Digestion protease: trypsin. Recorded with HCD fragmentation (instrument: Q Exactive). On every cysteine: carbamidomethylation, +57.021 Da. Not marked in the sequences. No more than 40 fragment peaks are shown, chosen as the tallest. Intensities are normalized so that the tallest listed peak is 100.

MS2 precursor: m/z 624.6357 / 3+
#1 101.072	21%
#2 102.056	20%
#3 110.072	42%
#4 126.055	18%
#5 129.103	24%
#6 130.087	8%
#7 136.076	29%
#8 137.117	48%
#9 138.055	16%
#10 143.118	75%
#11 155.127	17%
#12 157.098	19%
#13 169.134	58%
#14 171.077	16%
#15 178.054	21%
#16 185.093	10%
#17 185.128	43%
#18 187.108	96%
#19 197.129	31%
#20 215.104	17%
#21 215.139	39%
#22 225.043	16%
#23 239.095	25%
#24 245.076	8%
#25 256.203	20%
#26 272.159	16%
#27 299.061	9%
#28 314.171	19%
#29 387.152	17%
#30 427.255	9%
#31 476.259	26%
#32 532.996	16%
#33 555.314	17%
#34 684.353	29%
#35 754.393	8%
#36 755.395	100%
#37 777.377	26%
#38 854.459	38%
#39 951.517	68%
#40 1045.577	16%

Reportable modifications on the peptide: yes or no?
Modified: yes (a heavy SILAC label on R18).

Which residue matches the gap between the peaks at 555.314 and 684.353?
That is a gap of 129.039, so it matches glutamate (E) (residue mass 129.043).

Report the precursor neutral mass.
Applying (m/z − 1.00728) × 3 yields 1870.885 Da.

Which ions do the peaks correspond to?
101.07 imm(Q), 102.06 imm(E), 157.10 a2, 185.09 b2, 185.13 y1, 314.17 y2, 387.15 b4, 427.26 y3, 476.26 y8++, 555.31 y4, 684.35 y5, 755.40 y6, 854.46 y7, 951.52 y8

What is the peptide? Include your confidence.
{"SPSDSSTASTPVAEQIER(+10)": "99%"}